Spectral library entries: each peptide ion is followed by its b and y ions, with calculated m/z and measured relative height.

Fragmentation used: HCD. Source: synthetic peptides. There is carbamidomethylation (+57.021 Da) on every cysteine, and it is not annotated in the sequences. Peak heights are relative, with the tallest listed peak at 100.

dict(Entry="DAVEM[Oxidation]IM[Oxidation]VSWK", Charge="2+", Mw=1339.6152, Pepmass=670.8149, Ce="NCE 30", peakList={147.113: (26, "y1"), 187.071: (100, "b2"), 286.140: (43, "b3"), 333.192: (27, "y2"), 415.182: (15, "b4"), 420.224: (62, "y3"), 463.727: (13, "y7^2"), 519.293: (34, "y4"), 528.249: (11, "y8^2"), 562.218: (11, "b5"), 577.783: (19, "y9^2"), 666.328: (50, "y5"), 675.302: (5, "b6"), 779.412: (52, "y6"), 822.337: (7, "b7"), 921.406: (1, "b8"), 926.447: (65, "y7"), 1055.490: (96, "y8"), 1154.558: (12, "y9")})

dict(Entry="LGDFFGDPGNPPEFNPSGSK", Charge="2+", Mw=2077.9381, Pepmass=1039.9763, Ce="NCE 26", peakList={147.113: (1, "y1"), 234.145: (1, "y2"), 286.140: (8, "b3"), 291.166: (3, "y3"), 378.198: (1, "y4"), 433.208: (6, "b4"), 475.251: (19, "y5"), 530.259: (1, "y10^2"), 580.277: (10, "b5"), 589.294: (8, "y6"), 637.298: (3, "b6"), 664.318: (6, "y13^2"), 736.362: (6, "y7"), 752.325: (33, "b7"), 823.876: (1, "y16^2"), 849.378: (1, "b8"), 865.405: (2, "y8"), 897.410: (1, "y17^2"), 906.399: (4, "b9"), 962.458: (8, "y9"), 1020.442: (28, "b10"), 1059.510: (100, "y10"), 1117.495: (1, "b11"), 1173.553: (4, "y11"), 1230.575: (3, "y12"), 1327.628: (49, "y13"), 1343.590: (1, "b13"), 1442.655: (3, "y14"), 1490.659: (1, "b14"), 1499.676: (8, "y15"), 1604.702: (1, "b15"), 1646.745: (2, "y16")})

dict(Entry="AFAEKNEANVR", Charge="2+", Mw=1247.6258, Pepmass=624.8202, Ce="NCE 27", peakList={175.119: (11, "y1"), 219.113: (40, "b2"), 274.187: (5, "y2"), 290.150: (31, "b3"), 388.230: (7, "y3"), 415.728: (24, "y7^2"), 419.193: (20, "b4"), 459.267: (22, "y4"), 480.249: (23, "y8^2"), 515.767: (100, "y9^2"), 547.287: (4, "b5"), 588.310: (19, "y5"), 589.302: (44, "y10^2"), 661.330: (7, "b6"), 702.353: (91, "y6"), 790.373: (8, "b7"), 830.448: (52, "y7"), 861.410: (3, "b8"), 959.490: (28, "y8"), 975.453: (2, "b9"), 1030.528: (39, "y9"), 1074.521: (4, "b10")})

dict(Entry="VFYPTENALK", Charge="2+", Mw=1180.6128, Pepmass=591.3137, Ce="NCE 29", peakList={147.113: (3, "y1"), 247.144: (59, "b2"), 260.197: (1, "y2"), 331.234: (1, "y3"), 338.187: (1, "y6^2"), 386.714: (32, "y7^2"), 410.207: (4, "b3"), 445.277: (4, "y4"), 468.245: (26, "y8^2"), 574.320: (3, "y5"), 608.308: (1, "b5"), 675.367: (11, "y6"), 772.420: (100, "y7"), 935.483: (51, "y8"), 1082.552: (6, "y9")})

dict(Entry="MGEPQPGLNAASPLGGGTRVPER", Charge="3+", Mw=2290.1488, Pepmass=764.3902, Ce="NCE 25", peakList={175.119: (1, "y1"), 189.069: (3, "b2"), 318.112: (10, "b3"), 415.165: (2, "b4"), 543.223: (17, "b5"), 569.820: (1, "y11^2"), 613.336: (3, "y12^2"), 640.276: (1, "b6"), 648.855: (2, "y13^2"), 684.373: (4, "y14^2"), 697.297: (1, "b7"), 741.395: (11, "y15^2"), 797.937: (2, "y16^2"), 810.381: (2, "b8"), 826.447: (3, "y17^2"), 874.974: (100, "y18^2"), 924.424: (1, "b9"), 939.003: (4, "y19^2"), 987.529: (22, "y20^2"), 995.461: (1, "b10"), 1052.051: (1, "y21^2"), 1066.499: (1, "b11"), 1080.561: (3, "y22^2")})

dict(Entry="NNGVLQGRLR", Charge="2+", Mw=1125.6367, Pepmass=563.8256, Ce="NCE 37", peakList={175.119: (97, "y1"), 229.093: (100, "b2"), 286.115: (94, "b3"), 288.203: (15, "y2"), 315.196: (6, "y5^2"), 371.738: (17, "y6^2"), 385.183: (23, "b4"), 421.272: (6, "y7^2"), 449.783: (32, "y8^2"), 501.326: (20, "y4"), 506.804: (47, "y9^2"), 629.384: (25, "y5"), 742.468: (55, "y6"), 839.448: (22, "b8"), 841.537: (10, "y7"), 898.558: (22, "y8"), 952.532: (7, "b9")})

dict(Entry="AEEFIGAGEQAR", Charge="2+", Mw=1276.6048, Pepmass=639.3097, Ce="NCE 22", peakList={175.119: (2, "y1"), 201.087: (19, "b2"), 246.156: (3, "y2"), 330.130: (22, "b3"), 344.672: (1, "y7^2"), 374.215: (4, "y3"), 401.214: (2, "y8^2"), 474.749: (3, "y9^2"), 477.198: (32, "b4"), 503.257: (4, "y4"), 539.270: (10, "y10^2"), 560.279: (28, "y5"), 590.282: (24, "b5"), 603.791: (1, "y11^2"), 631.316: (15, "y6"), 647.304: (5, "b6"), 688.337: (100, "y7"), 718.341: (8, "b7"), 775.362: (1, "b8"), 801.421: (24, "y8"), 904.405: (1, "b9"), 948.490: (10, "y9"), 1032.463: (1, "b10"), 1077.532: (5, "y10"), 1103.500: (1, "b11")})

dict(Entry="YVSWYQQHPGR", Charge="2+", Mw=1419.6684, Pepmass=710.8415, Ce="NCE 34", peakList={175.119: (29, "y1"), 232.140: (12, "y2"), 263.139: (46, "b2"), 329.193: (99, "y3"), 350.171: (22, "b3"), 443.220: (15, "y7^2"), 466.252: (33, "y4"), 536.260: (10, "y8^2"), 579.776: (20, "y9^2"), 594.311: (33, "y5"), 629.310: (7, "y10^2"), 722.369: (54, "y6"), 885.433: (92, "y7"), 1071.512: (25, "y8"), 1158.544: (100, "y9"), 1257.612: (5, "y10")})

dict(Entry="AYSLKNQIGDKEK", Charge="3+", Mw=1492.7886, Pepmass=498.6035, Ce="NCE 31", peakList={147.113: (6, "y1"), 202.629: (1, "y3^2"), 235.108: (19, "b2"), 276.155: (4, "y2"), 288.653: (2, "y5^2"), 322.140: (4, "b3"), 345.195: (2, "y6^2"), 403.214: (2, "b7^2"), 404.250: (9, "y3"), 409.224: (1, "y7^2"), 435.224: (1, "b4"), 466.246: (2, "y8^2"), 519.277: (3, "y4"), 530.293: (18, "y9^2"), 563.319: (1, "b5"), 576.299: (36, "y5"), 586.835: (12, "y10^2"), 630.351: (100, "y11^2"), 674.349: (1, "b12^2"), 677.362: (1, "b6"), 689.383: (7, "y6"), 711.883: (13, "y12^2"), 805.420: (7, "b7"), 817.441: (2, "y7"), 918.504: (1, "b8"), 931.484: (8, "y8"), 1059.579: (2, "y9")})